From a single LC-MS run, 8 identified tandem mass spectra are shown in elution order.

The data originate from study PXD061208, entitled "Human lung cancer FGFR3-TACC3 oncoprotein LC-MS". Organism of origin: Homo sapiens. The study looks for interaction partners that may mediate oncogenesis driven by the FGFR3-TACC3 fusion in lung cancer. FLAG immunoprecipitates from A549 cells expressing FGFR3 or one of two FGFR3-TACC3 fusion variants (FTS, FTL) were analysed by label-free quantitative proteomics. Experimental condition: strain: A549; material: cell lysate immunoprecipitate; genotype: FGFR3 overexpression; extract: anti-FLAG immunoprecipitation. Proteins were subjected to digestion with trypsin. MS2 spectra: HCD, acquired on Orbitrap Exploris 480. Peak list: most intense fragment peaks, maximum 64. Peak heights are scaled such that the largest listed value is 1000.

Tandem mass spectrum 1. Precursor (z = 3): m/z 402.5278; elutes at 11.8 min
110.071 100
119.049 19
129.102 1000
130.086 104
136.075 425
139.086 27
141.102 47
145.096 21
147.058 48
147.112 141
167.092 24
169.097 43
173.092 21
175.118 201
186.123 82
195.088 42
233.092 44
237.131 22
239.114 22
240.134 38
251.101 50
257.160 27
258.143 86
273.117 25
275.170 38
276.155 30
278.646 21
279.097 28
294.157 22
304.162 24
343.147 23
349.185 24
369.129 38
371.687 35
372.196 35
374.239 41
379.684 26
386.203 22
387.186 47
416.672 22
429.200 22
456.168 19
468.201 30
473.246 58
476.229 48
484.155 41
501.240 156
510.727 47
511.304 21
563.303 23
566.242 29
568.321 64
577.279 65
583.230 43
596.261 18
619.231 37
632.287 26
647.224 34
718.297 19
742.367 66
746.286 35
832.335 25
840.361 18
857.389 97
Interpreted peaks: 110.07 is imm(H), 129.10 is y(1)-H2O, 130.09 is y(1)-NH3, 136.08 is imm(Y), 147.11 is y(1), 169.10 is b(2)-NH3, 186.12 is b(2), 257.16 is y(2)-H2O, 258.14 is y(2)-NH3, 275.17 is y(2), 294.16 is int. GHV, 349.19 is b(3), 371.69 is y(6) 2+, 374.24 is y(3), 416.67 is b(7) 2+, 429.20 is y(7) 2+, 468.20 is int. C[+71.0371]GHV, 510.73 is y(8) 2+, 511.30 is y(4), 568.32 is y(5), 742.37 is y(6), 832.34 is b(7), 840.36 is y(7)-NH3, 857.39 is y(7)
Ranking:
#1 GKYDC[+71.0371]GHVQK - 90%
Protein: Small ribosomal subunit protein uS12m (MRPS12, O15235)
Protein positions: 128-137

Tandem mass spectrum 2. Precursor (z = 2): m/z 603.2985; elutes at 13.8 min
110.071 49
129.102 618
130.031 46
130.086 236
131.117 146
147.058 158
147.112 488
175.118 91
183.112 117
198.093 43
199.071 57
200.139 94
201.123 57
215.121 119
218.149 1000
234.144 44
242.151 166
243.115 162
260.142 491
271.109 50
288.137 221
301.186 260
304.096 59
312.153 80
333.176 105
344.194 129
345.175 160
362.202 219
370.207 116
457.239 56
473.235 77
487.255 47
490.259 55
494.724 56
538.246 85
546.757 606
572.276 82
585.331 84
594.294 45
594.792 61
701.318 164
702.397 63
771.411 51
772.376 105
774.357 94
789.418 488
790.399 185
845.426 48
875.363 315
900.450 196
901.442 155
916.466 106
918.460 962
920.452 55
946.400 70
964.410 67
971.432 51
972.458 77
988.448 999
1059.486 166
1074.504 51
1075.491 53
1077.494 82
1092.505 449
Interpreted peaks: 129.10 is y(1)-H2O, 130.09 is y(1)-NH3, 147.11 is y(1), 200.14 is y(2)-H2O, 201.12 is y(2)-NH3, 218.15 is y(2), 260.14 is a(2), 288.14 is b(2), 304.10 is int. C[+71.0371]E, 333.18 is y(3), 494.72 is b(8) 2+, 538.25 is y(9)-NH3 2+, 546.76 is y(9) 2+, 594.29 is prec-H2O 2+, 594.79 is prec-H2O 2+ 13C, 771.41 is y(7)-H2O, 774.36 is b(6), 789.42 is y(7), 900.45 is y(8)-H2O, 901.44 is y(8)-NH3, 918.46 is y(8), 988.45 is b(8), 1059.49 is b(9), 1074.50 is y(9)-H2O, 1092.51 is y(9)
Ranking:
#1 LC[+71.0371]ESNRVDAK - 90%
Protein: Signal recognition particle subunit SRP68 (SRP68, Q9UHB9)
Protein positions: 172-181

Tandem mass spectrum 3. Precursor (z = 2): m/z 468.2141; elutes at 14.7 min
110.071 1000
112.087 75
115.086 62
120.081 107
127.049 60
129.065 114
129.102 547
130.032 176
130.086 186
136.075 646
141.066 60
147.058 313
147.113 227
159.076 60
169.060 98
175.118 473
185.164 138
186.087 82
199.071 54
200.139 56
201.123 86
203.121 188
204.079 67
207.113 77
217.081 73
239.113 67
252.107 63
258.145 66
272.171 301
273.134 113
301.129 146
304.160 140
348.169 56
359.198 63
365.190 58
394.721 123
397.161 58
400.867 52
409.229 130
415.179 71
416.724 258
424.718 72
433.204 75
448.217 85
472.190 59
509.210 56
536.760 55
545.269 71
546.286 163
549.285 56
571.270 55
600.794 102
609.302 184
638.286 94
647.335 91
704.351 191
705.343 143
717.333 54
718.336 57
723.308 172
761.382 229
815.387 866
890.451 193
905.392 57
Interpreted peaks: 112.09 is imm(R-NH3), 147.06 is a(1), 175.12 is y(1), 204.08 is a(2), 304.16 is y(2), 433.20 is y(3), 546.29 is y(4), 647.34 is y(5), 704.35 is y(6), 761.38 is y(7)
Ranking:
#1 C[+71.0371]GGTLEER - 90%
Protein: Splicing factor 3A subunit 3 (SF3A3, Q12874)
Protein positions: 274-281

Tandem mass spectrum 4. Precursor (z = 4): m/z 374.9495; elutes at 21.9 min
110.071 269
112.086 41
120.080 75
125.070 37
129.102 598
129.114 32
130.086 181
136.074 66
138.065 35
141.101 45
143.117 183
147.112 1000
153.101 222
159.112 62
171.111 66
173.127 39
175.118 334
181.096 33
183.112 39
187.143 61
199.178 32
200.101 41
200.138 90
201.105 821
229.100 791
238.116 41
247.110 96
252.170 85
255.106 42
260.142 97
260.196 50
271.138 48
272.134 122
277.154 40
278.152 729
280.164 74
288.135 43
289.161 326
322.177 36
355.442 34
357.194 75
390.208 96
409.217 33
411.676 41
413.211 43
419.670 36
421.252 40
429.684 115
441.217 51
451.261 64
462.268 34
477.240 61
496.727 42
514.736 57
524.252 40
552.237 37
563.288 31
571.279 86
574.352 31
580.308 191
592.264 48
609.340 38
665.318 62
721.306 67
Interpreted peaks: 110.07 is imm(H), 112.09 is imm(R-NH3), 129.11 is imm(R), 175.12 is y(1), 200.14 is a(2), 272.13 is y(2)-NH3, 289.16 is y(2), 390.21 is y(3), 429.68 is y(7) 2+, 477.24 is y(4), 514.74 is y(9) 2+, 571.28 is y(10) 2+, 592.26 is y(5), 721.31 is y(6)
Ranking:
#1 NLKLGIHEDSTNR - 99%
Theoretical neutral mass: 1495.7743 Da
Matched intensity: 21%
Protein: Heat shock protein HSP 90-beta (HSP90AB1, P08238)
Protein positions: 436-448
Residues whose order the peaks leave open: N1-K3, G5-I6

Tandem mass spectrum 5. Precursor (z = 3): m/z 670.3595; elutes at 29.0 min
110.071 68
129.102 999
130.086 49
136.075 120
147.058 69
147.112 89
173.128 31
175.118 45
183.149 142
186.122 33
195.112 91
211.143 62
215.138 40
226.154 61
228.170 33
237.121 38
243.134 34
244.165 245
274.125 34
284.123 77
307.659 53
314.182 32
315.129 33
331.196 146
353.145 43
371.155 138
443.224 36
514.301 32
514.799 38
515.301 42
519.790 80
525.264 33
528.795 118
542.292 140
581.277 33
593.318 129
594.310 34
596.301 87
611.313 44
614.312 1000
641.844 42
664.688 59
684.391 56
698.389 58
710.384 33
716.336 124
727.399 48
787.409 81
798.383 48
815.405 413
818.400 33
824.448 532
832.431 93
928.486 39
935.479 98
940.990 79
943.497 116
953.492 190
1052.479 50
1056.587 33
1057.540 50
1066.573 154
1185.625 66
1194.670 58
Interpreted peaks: 129.10 is y(1)-H2O, 130.09 is y(1)-NH3, 147.11 is y(1), 183.15 is int. PI-CO, 186.12 is b(2), 211.14 is int. PI, 215.14 is int. IE-CO, 226.15 is y(2)-H2O, 228.17 is int. VK, 243.13 is int. IE, 244.17 is y(2), 284.12 is int. PGE, 307.66 is y(6) 2+, 314.18 is b(3), 315.13 is int. GQE, 331.20 is y(3), 371.16 is int. PGES, 443.22 is b(4), 515.30 is int. C[+71.0371]VKI, 519.79 is b(9)-H2O 2+, 525.26 is b(5)-NH3, 528.80 is b(9) 2+, 542.29 is b(5), 593.32 is b(10) 2+, 596.30 is y(6)-H2O, 614.31 is y(6), 641.84 is b(11) 2+, 664.69 is prec-NH3 3+, 698.39 is b(12) 2+, 716.34 is b(6), 727.40 is y(7), 787.41 is a(7), 798.38 is b(7)-NH3, 815.41 is b(7), 824.45 is y(8), 935.48 is y(9)-H2O, 940.99 is y(17) 2+, 943.50 is b(8), 953.49 is y(9), 1056.59 is b(9), 1066.57 is y(10), 1185.63 is b(10), 1194.67 is y(11)
Ranking:
#1 KGQEVC[+71.0371]VKIEPIPGESPK - 90%
Protein: Eukaryotic translation initiation factor 5B (EIF5B, O60841)
Protein positions: 1153-1170

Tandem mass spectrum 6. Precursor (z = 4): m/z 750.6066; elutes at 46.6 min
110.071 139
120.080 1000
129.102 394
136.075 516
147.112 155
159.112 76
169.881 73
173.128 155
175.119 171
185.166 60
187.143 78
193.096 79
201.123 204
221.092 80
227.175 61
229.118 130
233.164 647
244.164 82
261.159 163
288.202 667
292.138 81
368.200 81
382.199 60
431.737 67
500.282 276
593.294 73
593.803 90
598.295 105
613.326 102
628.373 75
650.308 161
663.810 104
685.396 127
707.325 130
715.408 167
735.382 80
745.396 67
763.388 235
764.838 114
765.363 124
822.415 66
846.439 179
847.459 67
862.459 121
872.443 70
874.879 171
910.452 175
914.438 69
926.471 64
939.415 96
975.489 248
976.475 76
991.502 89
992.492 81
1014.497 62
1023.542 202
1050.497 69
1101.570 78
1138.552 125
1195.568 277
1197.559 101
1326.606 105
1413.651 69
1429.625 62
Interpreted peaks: 110.07 is imm(H), 120.08 is imm(F), 136.08 is imm(Y), 175.12 is y(1), 193.10 is int. GY-CO, 201.12 is int. VE-CO, 221.09 is int. GY, 229.12 is int. VE, 233.16 is a(2), 261.16 is b(2), 288.20 is y(2), 292.14 is int. PGH, 500.28 is y(4), 598.30 is y(10) 2+, 628.37 is y(5), 663.81 is y(11) 2+, 707.33 is y(12) 2+, 715.41 is y(6), 764.84 is y(13) 2+, 846.44 is y(7), 874.88 is y(15) 2+, 910.45 is b(9), 939.42 is y(16) 2+, 975.49 is y(8), 1023.54 is b(10), 1138.55 is y(9), 1195.57 is y(10), 1326.61 is y(11), 1413.65 is y(12)
Ranking:
#1 FLPGHLGMGLVEGYDSMGYEMSKPDLR - 99%
Theoretical neutral mass: 2998.4027 Da
Matched intensity: 65%
Protein: DNA topoisomerase 3-alpha (TOP3A, Q13472)
Protein positions: 559-585
Residues whose order the peaks leave open: F1-L2, P3-G9, G13-Y14, P24-D25

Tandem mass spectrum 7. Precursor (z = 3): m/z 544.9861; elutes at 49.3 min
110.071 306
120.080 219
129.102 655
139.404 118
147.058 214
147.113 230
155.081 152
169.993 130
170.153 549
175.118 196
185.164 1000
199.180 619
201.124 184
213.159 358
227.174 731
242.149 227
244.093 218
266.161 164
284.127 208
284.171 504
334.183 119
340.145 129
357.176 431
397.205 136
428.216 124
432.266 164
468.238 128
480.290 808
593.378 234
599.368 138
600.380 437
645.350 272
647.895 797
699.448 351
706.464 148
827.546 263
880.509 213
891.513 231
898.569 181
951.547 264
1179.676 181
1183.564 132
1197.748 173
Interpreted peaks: 110.07 is imm(H), 129.10 is y(1)-H2O, 147.11 is y(1), 185.16 is a(2), 213.16 is b(2), 266.16 is y(2)-H2O, 284.17 is y(2), 357.18 is int. IQD, 428.22 is int. QDIA, 480.29 is y(4), 593.38 is y(5), 645.35 is y(11)-H2O 2+, 706.46 is y(6), 880.51 is y(7), 951.55 is y(8), 1179.68 is y(10)
Ranking:
#1 VIIQDIAC[+71.0371]LLPVHK - 90%
Protein: GATOR2 complex protein WDR59 (WDR59, Q6PJI9)
Protein positions: 647-660

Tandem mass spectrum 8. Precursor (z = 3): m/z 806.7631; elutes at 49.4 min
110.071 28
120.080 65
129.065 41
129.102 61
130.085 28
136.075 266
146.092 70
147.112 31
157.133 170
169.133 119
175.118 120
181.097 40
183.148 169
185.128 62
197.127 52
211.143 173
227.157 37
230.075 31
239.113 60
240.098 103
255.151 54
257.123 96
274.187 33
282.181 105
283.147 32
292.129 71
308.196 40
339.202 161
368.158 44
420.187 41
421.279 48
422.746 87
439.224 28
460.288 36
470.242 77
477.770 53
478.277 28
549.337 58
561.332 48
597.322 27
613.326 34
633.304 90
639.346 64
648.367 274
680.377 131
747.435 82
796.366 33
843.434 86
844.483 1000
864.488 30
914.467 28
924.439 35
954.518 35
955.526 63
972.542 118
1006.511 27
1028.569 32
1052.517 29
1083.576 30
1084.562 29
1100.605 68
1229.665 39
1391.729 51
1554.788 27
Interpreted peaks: 136.08 is imm(Y), 157.13 is a(2), 169.13 is int. PV-CO, 175.12 is y(1), 183.15 is int. IP-CO, 185.13 is b(2), 197.13 is int. PV, 211.14 is int. IP, 257.12 is int. QQ, 274.19 is y(2), 282.18 is b(3), 292.13 is int. YQ, 308.20 is int. PLP, 339.20 is int. PIQ, 420.19 is int. YQQ, 421.28 is int. IPLP, 422.75 is y(8) 2+, 460.29 is y(4), 470.24 is int. PIQM, 477.77 is y(9)-H2O 2+, 549.34 is int. PLPIQ, 561.33 is y(5), 633.30 is int. PIQMY, 648.37 is y(6), 680.38 is int. PLPIQM, 747.44 is y(7), 796.37 is int. PIQMYY, 844.48 is y(8), 864.49 is b(8), 955.53 is y(9)-NH3, 972.54 is y(9), 1083.58 is y(10)-NH3, 1100.61 is y(10), 1391.73 is y(12), 1554.79 is y(13)
Ranking:
#1 AIPLPIQMYYQQQPVSTSVVR - 99%
Theoretical neutral mass: 2417.2777 Da
Matched intensity: 77%
Protein: AT-rich interactive domain-containing protein 2 (ARID2, Q68CP9)
Protein positions: 603-623
Residues whose order the peaks leave open: A1-I2, L4-M8, Y10-Q11, S18-V19